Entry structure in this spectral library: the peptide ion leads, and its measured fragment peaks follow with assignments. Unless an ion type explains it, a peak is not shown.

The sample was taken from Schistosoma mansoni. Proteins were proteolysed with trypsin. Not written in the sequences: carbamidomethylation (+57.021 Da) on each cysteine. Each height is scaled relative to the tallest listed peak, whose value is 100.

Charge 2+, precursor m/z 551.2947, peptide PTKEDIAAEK
84.0451 13 immonium E-H2O
84.0812 67 immonium K-NH3
86.0971 48 immonium L/I
102.0555 12 immonium E
129.1023 100 y1-H2O
130.0864 29 y1-NH3
147.1128 33 y1
171.1130 44 a2
199.1079 22 b2
230.1503 12 TK internal
258.1450 20 y2-H2O
276.1561 13 y2
327.2029 5 b3
347.1935 22 y3
418.2293 21 y4
429.2001 5 EDIA internal
452.2429 6 y8++
531.3147 30 y5
571.2721 13 b5
646.3403 30 y6
757.3710 15 y7-H2O
775.3845 78 y7
826.4304 5 b8
903.4779 72 y8
1004.5266 53 y9
1101.5812 21 prec
Certainty: confident

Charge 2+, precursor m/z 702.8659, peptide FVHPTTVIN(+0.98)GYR
110.0713 100 immonium H
120.0808 19 immonium F
136.0755 35 immonium Y
173.1283 17 TV-CO internal
175.1189 24 y1
201.1232 17 TV internal
219.1487 7 a2
235.1190 23 HP internal
366.1922 20 b3-H2O
384.2015 28 b3
395.2027 47 y3
399.2241 6 PTTV internal
722.3870 6 y6
823.4301 8 y7
906.4539 13 y8-H2O
924.4808 19 y8
1003.5177 8 y9-H2O
1021.5311 78 y9
1140.5782 8 y10-H2O
Certainty: confident